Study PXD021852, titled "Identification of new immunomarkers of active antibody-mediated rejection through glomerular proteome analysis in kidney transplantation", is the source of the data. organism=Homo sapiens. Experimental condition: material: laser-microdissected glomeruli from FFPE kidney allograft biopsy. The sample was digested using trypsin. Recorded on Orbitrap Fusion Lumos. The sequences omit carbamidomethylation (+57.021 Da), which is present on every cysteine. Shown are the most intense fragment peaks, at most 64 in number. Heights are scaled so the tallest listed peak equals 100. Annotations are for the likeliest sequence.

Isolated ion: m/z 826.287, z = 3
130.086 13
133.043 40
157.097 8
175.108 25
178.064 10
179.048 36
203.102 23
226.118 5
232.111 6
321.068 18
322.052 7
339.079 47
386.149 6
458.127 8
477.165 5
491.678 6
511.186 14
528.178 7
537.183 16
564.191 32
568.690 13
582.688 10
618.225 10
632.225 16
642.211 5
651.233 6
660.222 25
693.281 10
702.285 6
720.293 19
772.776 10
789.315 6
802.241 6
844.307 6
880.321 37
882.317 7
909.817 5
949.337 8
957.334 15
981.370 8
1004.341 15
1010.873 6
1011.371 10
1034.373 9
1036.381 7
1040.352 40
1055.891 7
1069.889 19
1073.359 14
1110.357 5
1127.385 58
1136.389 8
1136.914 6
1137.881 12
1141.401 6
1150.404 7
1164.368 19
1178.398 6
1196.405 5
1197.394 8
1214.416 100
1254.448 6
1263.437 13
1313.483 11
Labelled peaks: imm(C(cam)) at 133.043; a2 at 175.108; y1 at 179.048; b2 at 203.102; int(PQ) at 226.118; y2-18 at 321.068; y2 at 339.079; int(PQC) at 386.149; int(CCH) at 458.127; y4 at 564.191; b9^2 at 582.688; b10^2 at 632.225; b5-18 at 642.211; b5 at 660.222; y5 at 720.293; b7 at 844.307; y6 at 880.321; b15^2 at 957.334; b8 at 1004.341; y7 at 1040.352; b17^2 at 1069.889; y8-17 at 1110.357; y8 at 1127.385; y17^2 at 1137.881; b18-17^2 at 1141.401; b9 at 1164.368; y9-18 at 1196.405; y9-17 at 1197.394; y9 at 1214.416; b10 at 1263.437; y10 at 1313.483
Leading candidate: TTCCHPSCCVSSCCRPQCC 99%
Chemical formula: C89H145N33O34S8; Intensity explained: 71%; Backbone bonds with an ion: 13 of 18; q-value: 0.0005